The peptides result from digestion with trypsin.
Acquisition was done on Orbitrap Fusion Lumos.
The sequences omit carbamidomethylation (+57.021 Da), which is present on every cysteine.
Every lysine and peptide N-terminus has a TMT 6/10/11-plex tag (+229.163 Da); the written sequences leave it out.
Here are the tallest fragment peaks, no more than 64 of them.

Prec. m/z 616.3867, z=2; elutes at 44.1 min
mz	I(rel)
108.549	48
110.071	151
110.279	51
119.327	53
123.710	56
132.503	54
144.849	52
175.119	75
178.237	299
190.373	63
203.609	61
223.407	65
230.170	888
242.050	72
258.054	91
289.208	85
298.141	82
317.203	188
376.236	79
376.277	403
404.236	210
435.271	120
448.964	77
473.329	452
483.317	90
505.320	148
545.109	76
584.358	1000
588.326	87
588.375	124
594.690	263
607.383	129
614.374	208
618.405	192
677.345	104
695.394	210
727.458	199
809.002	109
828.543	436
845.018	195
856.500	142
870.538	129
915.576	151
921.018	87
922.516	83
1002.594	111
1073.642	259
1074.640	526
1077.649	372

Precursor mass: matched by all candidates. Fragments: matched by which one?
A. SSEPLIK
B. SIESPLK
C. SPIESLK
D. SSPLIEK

D, sequence SSPLIEK. Matching the b and y ions to the spectrum gives 6 for A, 4 for B, 4 for C and 10 for D.

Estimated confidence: very high, 98%
Fragment assignments: 230.170 = cleaved tag, 289.208 = a1, 317.203 = b1, 376.277 = y1, 404.236 = b2, 505.320 = y2, 607.383 = parent-H2O²⁺, 614.374 = b4, 618.405 = y3, 727.458 = b5, 828.543 = y5, 856.500 = b6, 915.576 = y6